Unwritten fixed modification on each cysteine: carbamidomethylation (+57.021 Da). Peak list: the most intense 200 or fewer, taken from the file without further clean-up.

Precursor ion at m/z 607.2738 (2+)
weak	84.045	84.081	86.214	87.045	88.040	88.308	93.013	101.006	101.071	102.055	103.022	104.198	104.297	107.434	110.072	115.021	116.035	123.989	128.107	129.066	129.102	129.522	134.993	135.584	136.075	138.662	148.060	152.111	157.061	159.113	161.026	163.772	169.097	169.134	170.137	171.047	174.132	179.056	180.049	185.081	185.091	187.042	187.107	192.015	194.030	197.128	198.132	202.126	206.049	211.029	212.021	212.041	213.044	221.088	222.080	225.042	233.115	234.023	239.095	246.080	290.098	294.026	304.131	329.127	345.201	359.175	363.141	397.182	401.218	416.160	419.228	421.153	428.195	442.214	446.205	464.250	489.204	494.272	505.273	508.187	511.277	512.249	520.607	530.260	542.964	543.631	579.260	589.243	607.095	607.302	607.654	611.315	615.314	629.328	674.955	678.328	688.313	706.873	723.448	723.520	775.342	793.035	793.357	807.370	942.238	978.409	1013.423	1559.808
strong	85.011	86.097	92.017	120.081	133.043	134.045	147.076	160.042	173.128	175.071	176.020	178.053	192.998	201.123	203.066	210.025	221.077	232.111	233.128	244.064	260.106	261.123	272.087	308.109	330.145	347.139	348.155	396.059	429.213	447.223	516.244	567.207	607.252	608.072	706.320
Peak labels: 134.045 [y1+]; 221.077 [y2+]; 308.109 [y3+]; 567.207 [y5+]; 1013.423 [y9+]; 201.123 [b2+]; 807.370 [b7+]; 116.035 [y1-H2O+]; 203.066 [y2-H2O+]; 290.098 [y3-H2O+]; 530.260 [b5-H2O+]; 629.328 [b6-H2O+]; 173.128 [a2+]; 329.127 [int. SVC-H2O]; 330.145 [int. PYS-H2O]; 347.139 [int. SVC]; 348.155 [int. PYS]; 359.175 [int. VCV]; 446.205 [int. SVCV]; 447.223 [int. VPYS]; 607.252 [int. PYSVC]; 706.320 [int. PYSVCV]; 88.040 [imm D]; 133.043 [imm C(cam)]; 136.075 [imm Y]; 174.132 [a2+ iso1]; 202.126 [b2+ iso1]; 222.080 [y2+ iso1]
Top hit: TVPYSVCVSSD - almost certain, 99%
Modified residues: only the fixed ones
Calculated mass: 1212.5333 Da
Precursor error: -0.2 ppm
Intensity explained: 32%
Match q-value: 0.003
Species: Homo sapiens
Precursor neutral mass: 1212.533 Da
Peptide ends: one end was not made by the enzyme
Order taken from the database: T1-V2, P3-V6

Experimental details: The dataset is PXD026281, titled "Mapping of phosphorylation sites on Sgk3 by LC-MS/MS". Taxonomy: Homo sapiens. Affinity- and ion-exchange-purified Sgk3 was reduced, alkylated with iodoacetamide, digested with GluC in urea/ammonium bicarbonate, and desalted on C18 stagetips. Nano-LC on a C18 column with a 60 min gradient, then data-dependent HCD on a Q Exactive HF or HF-X. Conditions of this sample: strain: Sf9 insect cells (expression host); material: purified recombinant Sgk3 protein; extract: GluC digest. The peptides come from proteins digested with Glu-C. Fragment peaks have been charge-reduced to 1+ wherever their charge could be determined.